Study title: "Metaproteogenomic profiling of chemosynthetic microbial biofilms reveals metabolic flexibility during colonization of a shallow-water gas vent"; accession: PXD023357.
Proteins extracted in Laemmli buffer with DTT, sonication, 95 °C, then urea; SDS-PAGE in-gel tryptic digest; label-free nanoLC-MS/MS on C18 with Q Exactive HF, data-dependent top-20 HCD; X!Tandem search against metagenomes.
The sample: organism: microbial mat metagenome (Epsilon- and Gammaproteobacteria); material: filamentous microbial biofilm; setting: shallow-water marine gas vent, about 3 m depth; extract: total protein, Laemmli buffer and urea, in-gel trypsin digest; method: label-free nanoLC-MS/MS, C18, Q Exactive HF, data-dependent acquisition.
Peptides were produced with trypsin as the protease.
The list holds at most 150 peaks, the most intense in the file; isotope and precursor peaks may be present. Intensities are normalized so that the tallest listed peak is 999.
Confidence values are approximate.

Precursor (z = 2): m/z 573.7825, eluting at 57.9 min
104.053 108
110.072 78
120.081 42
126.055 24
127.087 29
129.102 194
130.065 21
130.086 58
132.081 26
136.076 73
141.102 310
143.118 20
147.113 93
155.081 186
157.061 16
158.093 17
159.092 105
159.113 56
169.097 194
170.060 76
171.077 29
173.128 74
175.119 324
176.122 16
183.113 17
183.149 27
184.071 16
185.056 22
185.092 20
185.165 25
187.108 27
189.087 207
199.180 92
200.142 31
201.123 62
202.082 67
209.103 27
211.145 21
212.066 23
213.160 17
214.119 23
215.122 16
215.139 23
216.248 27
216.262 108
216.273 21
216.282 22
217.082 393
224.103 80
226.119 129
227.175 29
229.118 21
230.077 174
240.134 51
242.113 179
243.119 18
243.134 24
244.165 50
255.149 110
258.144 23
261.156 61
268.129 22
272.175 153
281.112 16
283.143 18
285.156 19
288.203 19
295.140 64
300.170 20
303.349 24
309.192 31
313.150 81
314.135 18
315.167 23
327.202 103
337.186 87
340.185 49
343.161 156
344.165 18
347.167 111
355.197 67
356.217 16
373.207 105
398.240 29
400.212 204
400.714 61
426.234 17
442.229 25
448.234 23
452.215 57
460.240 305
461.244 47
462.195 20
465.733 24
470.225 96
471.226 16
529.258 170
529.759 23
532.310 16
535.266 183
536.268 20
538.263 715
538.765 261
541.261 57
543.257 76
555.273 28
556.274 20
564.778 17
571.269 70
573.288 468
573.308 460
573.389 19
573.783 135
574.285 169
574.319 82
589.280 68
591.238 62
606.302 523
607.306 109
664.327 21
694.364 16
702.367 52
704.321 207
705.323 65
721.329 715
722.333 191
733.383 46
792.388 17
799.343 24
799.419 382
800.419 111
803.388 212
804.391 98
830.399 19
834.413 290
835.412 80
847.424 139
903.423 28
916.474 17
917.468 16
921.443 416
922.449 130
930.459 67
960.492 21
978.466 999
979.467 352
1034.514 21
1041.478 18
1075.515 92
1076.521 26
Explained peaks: 127.087 [int PG-CO], 141.102 [a2], 155.081 [int PG], 158.093 [y1-NH3], 169.097 [b2], 173.128 [int SL-CO], 175.119 [y1], 176.122 [y1 13C], 183.113 [int SL-H2O], 201.123 [int SL], 224.103 [int PGS-H2O], 226.119 [b3], 229.118 [int LD], 240.134 [int GSL-H2O], 242.113 [int PGS], 243.119 [int PGS 13C], 258.144 [int GSL], 285.156 [a4], 288.203 [y2], 295.140 [b4-H2O], 313.150 [b4], 355.197 [int PGSL], 398.240 [a5], 426.234 [b5], 448.234 [y3], 470.225 [int PGSLD], 471.226 [int PGSLD 13C], 529.258 [y10-H2O^2], 529.759 [y10-H2O^2 13C], 535.266 [y4], 536.268 [y4 13C], 538.263 [y10^2], 538.765 [y10^2 13C], 541.261 [b6], 564.778 [p-H2O^2], 573.783 [p^2], 574.285 [p^2 13C], 589.280 [y5-NH3], 606.302 [y5], 607.306 [y5 13C], 721.329 [y6], 722.333 [y6 13C], 834.413 [y7], 835.412 [y7 13C], 921.443 [y8], 922.449 [y8 13C], 978.466 [y9], 979.467 [y9 13C], 1075.515 [y10], 1076.521 [y10 13C]
Matches: {"APGSLDASC[Carbamidomethyl]IR": "very strong, 99%"}
Modified residues: carbamidomethylation on C9
Elemental formula: C46H79N15O17S
Theoretical neutral mass: 1145.5499 Da
Precursor error: +0.5 ppm
Explained intensity: 52%
Bond coverage: 10 of 10
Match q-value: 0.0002
Measured neutral mass: 1145.550 Da
Stretches of unproven order: none